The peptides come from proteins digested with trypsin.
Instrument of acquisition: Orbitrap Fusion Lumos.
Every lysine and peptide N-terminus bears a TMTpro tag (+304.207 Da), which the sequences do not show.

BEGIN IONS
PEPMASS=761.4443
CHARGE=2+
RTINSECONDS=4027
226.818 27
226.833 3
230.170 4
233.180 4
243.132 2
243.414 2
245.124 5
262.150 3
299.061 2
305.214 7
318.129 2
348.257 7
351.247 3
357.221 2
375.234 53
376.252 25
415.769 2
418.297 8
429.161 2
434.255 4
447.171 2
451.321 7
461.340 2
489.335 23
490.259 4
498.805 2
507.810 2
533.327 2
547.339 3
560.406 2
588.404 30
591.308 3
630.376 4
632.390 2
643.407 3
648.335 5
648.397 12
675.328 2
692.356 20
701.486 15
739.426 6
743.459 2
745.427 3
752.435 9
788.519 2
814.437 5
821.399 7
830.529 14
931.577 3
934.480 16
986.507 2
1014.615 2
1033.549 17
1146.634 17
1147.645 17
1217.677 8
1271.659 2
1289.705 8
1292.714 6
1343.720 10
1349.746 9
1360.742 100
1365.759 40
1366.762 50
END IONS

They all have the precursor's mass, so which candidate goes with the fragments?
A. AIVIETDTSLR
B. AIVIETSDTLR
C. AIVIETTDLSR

It is C, AIVIETTDLSR. b and y ions that find a matching peak: 14 for A, 12 for B and 16 for C.

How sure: 99%
Marked peaks:
262.150  y2
375.234  y3
490.259  y4
591.308  y5
692.356  y6
821.399  y7
934.480  y8
1033.549  y9
1146.634  y10
376.252  b1
489.335  b2
588.404  b3
701.486  b4
830.529  b5
931.577  b6
1147.645  b8
245.124  y2-NH3
357.221  y3-H2O
675.328  y6-NH3
1014.615  b7-H2O
348.257  a1
461.340  a2
560.406  a3
752.435  parent-H2O^2
243.132  internal-IE
318.129  internal-TTD
447.171  internal-ETTD
305.214  whole tag